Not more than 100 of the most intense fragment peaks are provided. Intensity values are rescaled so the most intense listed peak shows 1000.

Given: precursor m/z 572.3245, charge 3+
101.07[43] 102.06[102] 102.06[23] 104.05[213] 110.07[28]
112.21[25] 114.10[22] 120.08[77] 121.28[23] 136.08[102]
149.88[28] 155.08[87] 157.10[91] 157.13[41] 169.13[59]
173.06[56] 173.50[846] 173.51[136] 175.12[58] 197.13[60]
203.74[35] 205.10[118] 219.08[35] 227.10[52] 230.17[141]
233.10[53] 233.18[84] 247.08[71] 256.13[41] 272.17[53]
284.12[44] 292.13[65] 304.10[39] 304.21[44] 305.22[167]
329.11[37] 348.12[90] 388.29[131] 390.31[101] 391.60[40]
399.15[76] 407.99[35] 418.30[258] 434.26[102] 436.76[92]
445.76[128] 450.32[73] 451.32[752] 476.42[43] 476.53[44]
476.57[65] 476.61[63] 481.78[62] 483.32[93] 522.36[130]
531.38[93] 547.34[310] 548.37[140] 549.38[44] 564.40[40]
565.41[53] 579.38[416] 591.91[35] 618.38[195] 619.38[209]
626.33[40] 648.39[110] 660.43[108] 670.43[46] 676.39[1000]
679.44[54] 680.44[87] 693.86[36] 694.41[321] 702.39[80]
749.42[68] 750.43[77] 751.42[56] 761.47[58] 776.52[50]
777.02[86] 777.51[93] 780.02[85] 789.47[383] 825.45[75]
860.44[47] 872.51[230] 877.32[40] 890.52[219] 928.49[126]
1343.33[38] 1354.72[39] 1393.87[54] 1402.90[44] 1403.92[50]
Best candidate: (+304.21)-LEEITMDGAK(+304.21), 99%
Chemical formula: C62[13C]14H129N13[15N]4O24S
Share of listed intensity explained: 49%
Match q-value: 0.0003
Source protein: Nucleolar protein 56 (Nop56, Q9D6Z1)
Residues: 231-240
Taxon: Mus musculus
Residues whose order the peaks leave open: none
Annotated peaks: 102.06 Imm-E, 104.05 Imm-M, 173.06 internal DG, 205.10 internal TM-CO, 219.08 internal MD-CO, 233.10 internal TM, 247.08 internal MD, 304.10 internal MDG, 305.22 whole tag, 348.12 internal TMD, 390.31 a1, 418.30 b1, 451.32 y1, 522.36 y2, 547.34 b2, 579.38 y3, 648.39 a3, 676.39 b3, 694.41 y4, 761.47 a4, 789.47 b4, 825.45 y5, 872.51 b5-H2O, 890.52 b5

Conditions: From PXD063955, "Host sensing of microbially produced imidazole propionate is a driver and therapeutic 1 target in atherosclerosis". The sample was obtained from Mus musculus. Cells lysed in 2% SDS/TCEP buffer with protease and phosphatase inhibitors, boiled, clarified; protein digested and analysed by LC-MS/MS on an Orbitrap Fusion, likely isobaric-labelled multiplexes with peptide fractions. Digestion enzyme: trypsin. Instrument: Orbitrap Fusion, HCD.